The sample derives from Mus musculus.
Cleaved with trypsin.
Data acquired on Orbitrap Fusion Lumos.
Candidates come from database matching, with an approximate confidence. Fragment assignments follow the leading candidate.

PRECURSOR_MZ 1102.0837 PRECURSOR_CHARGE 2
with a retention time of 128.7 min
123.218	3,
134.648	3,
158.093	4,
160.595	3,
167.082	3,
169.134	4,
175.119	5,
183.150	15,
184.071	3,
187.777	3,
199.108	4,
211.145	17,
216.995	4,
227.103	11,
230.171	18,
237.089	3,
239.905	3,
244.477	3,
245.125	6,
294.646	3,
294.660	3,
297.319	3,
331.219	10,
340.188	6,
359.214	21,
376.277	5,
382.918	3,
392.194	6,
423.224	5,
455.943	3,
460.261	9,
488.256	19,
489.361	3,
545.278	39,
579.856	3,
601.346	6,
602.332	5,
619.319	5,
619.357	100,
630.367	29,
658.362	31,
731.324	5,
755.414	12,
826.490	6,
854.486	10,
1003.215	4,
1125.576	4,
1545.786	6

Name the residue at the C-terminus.
Arginine, symbol R.

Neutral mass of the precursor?
2202.153 Da, found by subtracting 1.00728 from the m/z and multiplying the difference by 2.

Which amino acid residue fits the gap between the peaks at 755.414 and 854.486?
For a gap of 99.072, the match is valine (V), with residue mass 99.068.

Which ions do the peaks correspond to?
158.093 y1-17; 175.119 y1; 183.150 internal-LP-28; 199.108 internal-PE-28; 211.145 internal-LP; 227.103 internal-PE; 230.171 tag ion; 245.125 y2-17; 331.219 a1; 340.188 internal-PEL; 359.214 b1; 392.194 y3-17; 423.224 internal-PVPE; 460.261 a2; 488.256 b2; 545.278 b3; 601.346 y5-18; 602.332 y5-17; 619.357 y5; 630.367 a4; 658.362 b4; 731.324 internal-PELFED; 755.414 b5; 826.490 a6; 854.486 b6; 1545.786 y13

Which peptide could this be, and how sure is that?
(tmt)-EEGLPVPELFEDPLFSR
Conf.: confident
Next best: none

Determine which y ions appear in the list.
y1, y5 and y13.

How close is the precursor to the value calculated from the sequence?
The calculated m/z is 1102.0778, so the error is +5.3 ppm.

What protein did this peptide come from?
Peroxisomal carnitine O-octanoyltransferase (Crot, Q9DC50), residues 516 to 532.